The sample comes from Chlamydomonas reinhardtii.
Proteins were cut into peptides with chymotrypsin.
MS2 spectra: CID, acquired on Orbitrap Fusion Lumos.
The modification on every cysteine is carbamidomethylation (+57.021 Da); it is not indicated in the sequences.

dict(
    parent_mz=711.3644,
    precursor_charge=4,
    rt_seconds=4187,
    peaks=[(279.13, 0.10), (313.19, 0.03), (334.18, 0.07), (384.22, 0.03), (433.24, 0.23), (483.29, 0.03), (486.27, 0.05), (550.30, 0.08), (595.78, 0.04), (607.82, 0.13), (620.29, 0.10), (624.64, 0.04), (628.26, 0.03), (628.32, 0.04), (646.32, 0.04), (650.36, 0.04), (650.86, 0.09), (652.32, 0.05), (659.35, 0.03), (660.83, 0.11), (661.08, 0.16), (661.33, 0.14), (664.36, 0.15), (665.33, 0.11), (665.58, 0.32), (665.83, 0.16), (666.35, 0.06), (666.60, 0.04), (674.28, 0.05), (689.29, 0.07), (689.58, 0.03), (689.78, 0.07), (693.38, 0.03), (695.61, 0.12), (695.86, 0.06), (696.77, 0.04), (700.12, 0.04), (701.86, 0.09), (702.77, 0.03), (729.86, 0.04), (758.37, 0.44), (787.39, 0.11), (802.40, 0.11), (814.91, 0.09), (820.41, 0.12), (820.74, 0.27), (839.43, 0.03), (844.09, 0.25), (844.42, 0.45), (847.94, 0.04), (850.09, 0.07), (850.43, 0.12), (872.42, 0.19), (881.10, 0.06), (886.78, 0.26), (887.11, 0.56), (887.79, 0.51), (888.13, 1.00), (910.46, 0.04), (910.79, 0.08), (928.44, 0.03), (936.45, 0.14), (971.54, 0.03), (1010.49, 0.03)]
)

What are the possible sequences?
LAQAVRQGFQDIGANSIKM[Oxidation]AREM[Oxidation]LY (firm, 99%)

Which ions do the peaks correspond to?
y12²⁺ 729.86
y13²⁺ +G 758.37
y14²⁺ +I 814.91
y15²⁺ +D 872.42
y16²⁺ +Q 936.45
y16³⁺ 624.64
y20³⁺ 787.39
y21³⁺ +V 820.41
y22³⁺ +A 844.09
y23³⁺ +Q 886.78
y23⁴⁺ 665.33
y24³⁺ +A 910.46
b3 +LAQ 313.19
b4 +A 384.22
b5 +V 483.29
b9 971.54
b9²⁺ 486.27
b10²⁺ +Q 550.30
b11²⁺ +D 607.82
b12²⁺ +I 664.36
b23³⁺ 850.09
b24³⁺ +L 887.79
y23⁴⁺ 13C 665.58
y23⁴⁺ 13C2 665.83
y21³⁺ 13C 820.74
y22³⁺ 13C 844.42
b23³⁺ 13C 850.43
y23³⁺ 13C 887.11
b24³⁺ 13C 888.13
y24³⁺ 13C 910.79